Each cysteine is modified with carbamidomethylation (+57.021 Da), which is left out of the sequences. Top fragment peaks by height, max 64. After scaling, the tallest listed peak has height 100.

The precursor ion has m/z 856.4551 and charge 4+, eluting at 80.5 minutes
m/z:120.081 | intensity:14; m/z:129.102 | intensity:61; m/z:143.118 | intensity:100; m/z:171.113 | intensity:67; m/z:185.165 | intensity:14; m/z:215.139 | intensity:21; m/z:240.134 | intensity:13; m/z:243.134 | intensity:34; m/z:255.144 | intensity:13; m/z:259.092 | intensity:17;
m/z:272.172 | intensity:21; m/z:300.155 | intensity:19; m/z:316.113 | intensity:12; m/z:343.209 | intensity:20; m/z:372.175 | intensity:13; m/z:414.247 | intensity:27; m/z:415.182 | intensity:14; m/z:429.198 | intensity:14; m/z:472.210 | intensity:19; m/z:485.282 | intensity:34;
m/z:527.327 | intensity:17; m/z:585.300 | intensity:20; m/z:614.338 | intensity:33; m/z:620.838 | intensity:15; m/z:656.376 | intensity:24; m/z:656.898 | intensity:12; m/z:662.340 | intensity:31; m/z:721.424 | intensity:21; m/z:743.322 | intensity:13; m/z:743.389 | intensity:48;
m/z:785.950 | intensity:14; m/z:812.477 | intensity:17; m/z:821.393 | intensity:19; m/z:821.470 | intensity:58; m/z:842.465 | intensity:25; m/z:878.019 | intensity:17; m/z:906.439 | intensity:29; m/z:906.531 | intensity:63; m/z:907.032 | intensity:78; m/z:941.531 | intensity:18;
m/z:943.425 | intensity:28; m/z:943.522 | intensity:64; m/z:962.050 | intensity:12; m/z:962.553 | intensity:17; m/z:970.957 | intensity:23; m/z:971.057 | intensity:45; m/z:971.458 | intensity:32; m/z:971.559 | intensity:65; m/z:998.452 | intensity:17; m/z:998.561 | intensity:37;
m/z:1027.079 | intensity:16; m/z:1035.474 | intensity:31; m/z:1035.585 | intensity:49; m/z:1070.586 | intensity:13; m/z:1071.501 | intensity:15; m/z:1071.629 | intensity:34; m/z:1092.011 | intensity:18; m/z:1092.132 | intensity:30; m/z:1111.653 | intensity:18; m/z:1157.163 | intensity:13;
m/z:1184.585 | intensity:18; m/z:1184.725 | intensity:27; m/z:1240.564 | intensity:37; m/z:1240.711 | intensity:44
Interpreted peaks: y(2) at 272.172, y(3) at 343.209, y(4) at 414.247, y(5) at 485.282, b(2) at 171.113, b(3) at 300.155, b(4) at 415.182, y(2)-NH3 at 255.144, a(2) at 143.118
Possible peptides:
1) AVEDGIKVADLELEEGLAEEKLKTVEEAAAPR	0.90
Mods: none | Formula: C148H248N38O54 | Theoretical neutral mass: 3421.7828 Da | Protein's organism: Homo sapiens | Neutral mass: 3421.791 Da | Order not shown by the fragments: A1-V2, G5-E27, P31-R32

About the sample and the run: The sample material stems from Homo sapiens. Sample conditions: clinical group: histologically normal; time: adult; material: frontal cortex; extract: basic reversed-phase peptide fractionation; method: basic reversed-phase fractionation, LTQ Orbitrap Elite; fraction: 22. Protein digestion was performed with trypsin. MS/MS fragmentation: HCD.